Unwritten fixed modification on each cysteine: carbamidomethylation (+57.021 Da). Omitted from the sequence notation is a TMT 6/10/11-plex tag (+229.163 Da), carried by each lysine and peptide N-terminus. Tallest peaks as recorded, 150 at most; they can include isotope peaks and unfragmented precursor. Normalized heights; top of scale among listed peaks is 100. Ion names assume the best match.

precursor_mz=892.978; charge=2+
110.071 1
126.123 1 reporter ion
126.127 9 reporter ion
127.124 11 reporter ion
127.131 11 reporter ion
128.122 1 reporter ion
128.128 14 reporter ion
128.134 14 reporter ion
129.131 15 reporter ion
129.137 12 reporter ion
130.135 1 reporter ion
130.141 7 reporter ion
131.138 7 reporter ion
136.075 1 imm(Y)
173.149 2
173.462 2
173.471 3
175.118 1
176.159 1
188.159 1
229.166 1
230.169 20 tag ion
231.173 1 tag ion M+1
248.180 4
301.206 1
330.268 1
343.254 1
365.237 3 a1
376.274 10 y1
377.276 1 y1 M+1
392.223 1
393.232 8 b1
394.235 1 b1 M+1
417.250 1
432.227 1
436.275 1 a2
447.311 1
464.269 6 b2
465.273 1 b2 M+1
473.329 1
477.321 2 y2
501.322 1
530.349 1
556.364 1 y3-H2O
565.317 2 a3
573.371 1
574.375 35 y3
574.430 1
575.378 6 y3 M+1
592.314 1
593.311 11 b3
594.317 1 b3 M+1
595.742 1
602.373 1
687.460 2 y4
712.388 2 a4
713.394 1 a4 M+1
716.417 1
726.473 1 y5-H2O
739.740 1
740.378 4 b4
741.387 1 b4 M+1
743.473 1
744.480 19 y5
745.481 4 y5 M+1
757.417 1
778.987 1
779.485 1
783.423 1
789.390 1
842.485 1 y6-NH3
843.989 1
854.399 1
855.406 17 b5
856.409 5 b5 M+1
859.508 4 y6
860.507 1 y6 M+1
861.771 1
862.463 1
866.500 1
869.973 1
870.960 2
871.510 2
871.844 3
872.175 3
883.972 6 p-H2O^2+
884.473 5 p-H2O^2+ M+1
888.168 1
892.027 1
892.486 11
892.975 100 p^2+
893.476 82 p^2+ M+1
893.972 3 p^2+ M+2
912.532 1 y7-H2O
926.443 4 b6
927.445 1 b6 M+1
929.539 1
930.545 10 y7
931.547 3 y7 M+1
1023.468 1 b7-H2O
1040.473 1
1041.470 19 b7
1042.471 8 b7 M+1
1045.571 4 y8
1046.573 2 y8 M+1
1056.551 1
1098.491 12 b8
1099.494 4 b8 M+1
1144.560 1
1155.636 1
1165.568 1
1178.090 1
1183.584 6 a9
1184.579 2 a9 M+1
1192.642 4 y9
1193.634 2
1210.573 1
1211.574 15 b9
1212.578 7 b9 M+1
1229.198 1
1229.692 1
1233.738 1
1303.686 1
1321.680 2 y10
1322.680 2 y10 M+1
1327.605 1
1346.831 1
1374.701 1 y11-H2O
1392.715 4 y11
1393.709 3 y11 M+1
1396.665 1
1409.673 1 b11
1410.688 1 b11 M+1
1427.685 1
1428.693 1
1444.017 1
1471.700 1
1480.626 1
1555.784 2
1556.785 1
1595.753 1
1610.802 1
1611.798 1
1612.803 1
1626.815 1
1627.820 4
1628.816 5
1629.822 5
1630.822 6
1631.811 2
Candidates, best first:
1. YAEFDADGLPTK (confident)
Explained intensity: 85%; Bond coverage: 11 of 11; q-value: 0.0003; From protein: cysteine--tRNA ligase (CTHT_0064250, G0SEM2); Position in protein: 860-871; Observed mass: 1783.941 Da; Residues whose order the peaks leave open: none

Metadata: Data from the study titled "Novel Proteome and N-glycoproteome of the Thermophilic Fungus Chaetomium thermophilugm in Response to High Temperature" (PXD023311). This sample is of Thermochaetoides thermophila origin. Sample details: strain: CGMCC 3.17990; material: mycelium; medium: CCM medium; time: 3 days growth; temperature: 30, 50 and 55 °C mixed in one TMT set; fraction: 11. For digestion, trypsin was used. Spectra were acquired by HCD fragmentation; the instrument was Q Exactive Plus.